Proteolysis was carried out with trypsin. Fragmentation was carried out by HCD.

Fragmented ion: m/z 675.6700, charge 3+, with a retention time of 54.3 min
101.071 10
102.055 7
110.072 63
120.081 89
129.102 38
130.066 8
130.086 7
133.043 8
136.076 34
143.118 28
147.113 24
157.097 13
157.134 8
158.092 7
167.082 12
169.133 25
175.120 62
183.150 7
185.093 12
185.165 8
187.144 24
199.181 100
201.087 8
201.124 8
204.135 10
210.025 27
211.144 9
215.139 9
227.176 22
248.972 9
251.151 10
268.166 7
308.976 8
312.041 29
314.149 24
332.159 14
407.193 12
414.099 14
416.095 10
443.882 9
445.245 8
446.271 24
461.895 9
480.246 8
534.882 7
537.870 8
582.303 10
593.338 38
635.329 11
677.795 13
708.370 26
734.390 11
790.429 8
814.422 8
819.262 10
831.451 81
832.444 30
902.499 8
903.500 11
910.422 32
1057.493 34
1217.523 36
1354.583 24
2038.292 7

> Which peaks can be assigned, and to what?
110.072 = imm. H | 120.081 = imm. F | 133.043 = imm. C(cam) | 157.097 = internal PS-CO | 158.092 = y1-NH3 | 167.082 = internal PS-H2O | 175.120 = y1 | 183.150 = internal LP-CO | 185.093 = internal PS | 199.181 = a2 | 211.144 = internal LP | 227.176 = b2 | 251.151 = internal LH | 314.149 = internal PSF-H2O | 332.159 = internal PSF | 445.245 = internal LPSF | 446.271 = y4 | 582.303 = internal PSFLH | 593.338 = y5 | 677.795 = y11++ | 708.370 = y6 | 910.422 = y8 | 1057.493 = y9 | 1217.523 = y10 | 1354.583 = y11

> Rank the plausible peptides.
{"LLPSFLHC[+57.0215]FSDDFTAVR": "confident"}

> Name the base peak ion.
You are looking at a2 at m/z 199.181, which corresponds to the first 2 residues (LL), charge 1+, minus CO.

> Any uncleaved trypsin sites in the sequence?
Zero missed sites.